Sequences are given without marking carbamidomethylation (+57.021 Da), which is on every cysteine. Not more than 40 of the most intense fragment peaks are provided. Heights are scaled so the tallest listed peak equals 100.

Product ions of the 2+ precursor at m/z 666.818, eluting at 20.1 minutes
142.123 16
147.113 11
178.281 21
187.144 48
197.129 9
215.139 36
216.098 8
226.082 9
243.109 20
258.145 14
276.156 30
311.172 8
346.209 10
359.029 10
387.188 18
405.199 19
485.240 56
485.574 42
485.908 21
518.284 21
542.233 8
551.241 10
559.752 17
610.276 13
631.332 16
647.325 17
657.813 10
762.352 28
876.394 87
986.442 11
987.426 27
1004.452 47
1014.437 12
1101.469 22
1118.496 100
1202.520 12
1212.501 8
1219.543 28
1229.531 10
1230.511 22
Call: LTNQNDELEEK (prob. 0.99)
Share of listed intensity explained: 72% | Cleavages seen: 10 of 10 | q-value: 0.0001 | Precursor neutral mass: 1331.621 Da
Fragment ions: y1 at 147.113, y2 at 276.156, y3 at 405.199, y4 at 518.284, y5 at 647.325, y6 at 762.352, y7 at 876.394, y8 at 1004.452, y9 at 1118.496, y9++ at 559.752, y10 at 1219.543, y10++ at 610.276, b2 at 215.139, y2-H2O at 258.145, y3-H2O at 387.188, y8-H2O at 986.442, y8-NH3 at 987.426, y9-NH3 at 1101.469, y9-NH3++ at 551.241, y10-NH3 at 1202.520, b2-H2O at 197.129, b3-H2O at 311.172, a2 at 187.144, precursor-H2O++ at 657.813, int(TN) at 216.098, int(NQ) at 243.109

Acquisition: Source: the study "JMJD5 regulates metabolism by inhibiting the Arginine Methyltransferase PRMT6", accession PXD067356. The study covers Homo sapiens and Mus musculus. Experimental condition: genotype: JMJD5 wild type. The sample was digested using trypsin. These are HCD spectra acquired on Orbitrap Fusion Lumos.